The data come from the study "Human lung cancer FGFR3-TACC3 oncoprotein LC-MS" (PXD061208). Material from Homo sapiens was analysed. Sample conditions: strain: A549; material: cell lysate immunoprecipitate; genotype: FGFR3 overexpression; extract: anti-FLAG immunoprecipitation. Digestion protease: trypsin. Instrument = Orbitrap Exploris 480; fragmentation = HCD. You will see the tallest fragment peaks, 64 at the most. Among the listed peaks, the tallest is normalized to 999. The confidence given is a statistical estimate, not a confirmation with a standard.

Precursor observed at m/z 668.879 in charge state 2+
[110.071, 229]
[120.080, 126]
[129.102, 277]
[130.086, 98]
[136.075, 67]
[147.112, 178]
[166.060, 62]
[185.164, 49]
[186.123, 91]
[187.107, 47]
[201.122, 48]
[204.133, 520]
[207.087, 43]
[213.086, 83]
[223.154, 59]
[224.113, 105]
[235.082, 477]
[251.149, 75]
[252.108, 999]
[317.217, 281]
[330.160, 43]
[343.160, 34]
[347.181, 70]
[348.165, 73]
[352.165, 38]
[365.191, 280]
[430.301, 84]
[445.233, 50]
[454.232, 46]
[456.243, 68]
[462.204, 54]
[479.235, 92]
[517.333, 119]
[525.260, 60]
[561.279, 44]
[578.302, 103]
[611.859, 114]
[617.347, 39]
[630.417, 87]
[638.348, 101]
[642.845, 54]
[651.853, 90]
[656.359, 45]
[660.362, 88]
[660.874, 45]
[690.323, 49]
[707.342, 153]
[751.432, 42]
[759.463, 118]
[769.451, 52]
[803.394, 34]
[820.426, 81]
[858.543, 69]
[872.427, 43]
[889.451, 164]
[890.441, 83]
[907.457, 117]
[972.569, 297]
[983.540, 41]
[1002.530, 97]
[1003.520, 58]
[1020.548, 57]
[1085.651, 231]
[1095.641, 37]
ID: NHINVELSLLGK
Conf.: confident, 99%
Not ruled out: none close
Mods: none
Molecular formula: C59H101N17O18
Share of listed intensity explained: 84%
Bonds covered: 11 of 11
Termini: one end was not made by the enzyme
Order not fixed by the main ion series: none
Annotated peaks: 110.071 imm(H), 129.102 y1-H2O, 130.086 y1-NH3, 147.112 y1, 186.123 y2-H2O, 187.107 y2-NH3, 201.122 int LS, 204.133 y2, 223.154 int HI-CO, 224.113 a2, 235.082 b2-NH3, 251.149 int HI, 252.108 b2, 317.217 y3, 343.160 int NVE, 347.181 b3-H2O, 348.165 b3-NH3, 365.191 b3, 430.301 y4, 445.233 b8-H2O++, 454.232 b8++, 456.243 int INVE, 462.204 b4-NH3, 479.235 b4, 517.333 y5, 561.279 b5-NH3, 578.302 b5, 611.859 y11++, 630.417 y6, 660.362 prec-NH3++, 690.323 b6-NH3, 707.342 b6, 759.463 y7, 803.394 b7-NH3, 820.426 b7, 889.451 b8-H2O, 890.441 b8-NH3, 907.457 b8, 972.569 y9, 1002.530 b9-H2O, 1003.520 b9-NH3, 1020.548 b9, 1085.651 y10